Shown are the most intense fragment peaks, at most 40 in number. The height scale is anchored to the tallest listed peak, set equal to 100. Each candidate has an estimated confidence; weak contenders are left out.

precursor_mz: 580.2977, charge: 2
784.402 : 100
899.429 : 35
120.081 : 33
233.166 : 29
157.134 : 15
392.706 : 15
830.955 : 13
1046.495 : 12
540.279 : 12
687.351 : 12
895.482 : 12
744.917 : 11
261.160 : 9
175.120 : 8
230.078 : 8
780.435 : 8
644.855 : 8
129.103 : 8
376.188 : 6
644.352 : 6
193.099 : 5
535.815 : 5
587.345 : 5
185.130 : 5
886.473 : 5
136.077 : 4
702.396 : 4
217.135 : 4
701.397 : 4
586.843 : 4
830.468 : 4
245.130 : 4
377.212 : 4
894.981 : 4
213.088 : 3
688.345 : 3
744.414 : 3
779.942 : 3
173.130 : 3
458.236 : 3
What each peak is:
y1 +R 175.120
y3 +TT 377.212
y4 +Y 540.279
y5 +F 687.351
y6 +P 784.402
y6++ 392.706
y7 +D 899.429
y8 +F 1046.495
b2 +IF 261.160
b3 +D 376.188
a2 233.166
internal-DP 213.088
internal-PF-CO 217.135
internal-PF 245.130
Imm-F 120.081
Imm-Y 136.077
Suggested sequence: IFDPFYTTR - 99%
PTMs: none | Chemical formula: C56H78N12O15 | Error: +8.5 ppm | Bond coverage: 7 of 8 | Neutral mass: 1158.581 Da

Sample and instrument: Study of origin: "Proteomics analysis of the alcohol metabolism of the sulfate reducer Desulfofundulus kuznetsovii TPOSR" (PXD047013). Material from Desulfofundulus sp. TPOSR was analysed. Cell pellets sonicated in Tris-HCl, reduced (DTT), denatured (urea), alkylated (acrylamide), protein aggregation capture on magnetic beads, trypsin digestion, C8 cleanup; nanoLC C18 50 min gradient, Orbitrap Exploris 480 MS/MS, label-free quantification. Conditions of this sample: strain: TPOSR (DSM 110707); genome: GCF_011393055.1; material: cells; treatment: lactate (20 mM) as electron donor; time: mid-exponential phase. Enzyme used for proteolysis: trypsin. Tandem mass spectra were obtained on Orbitrap Exploris 480 by means of HCD fragmentation.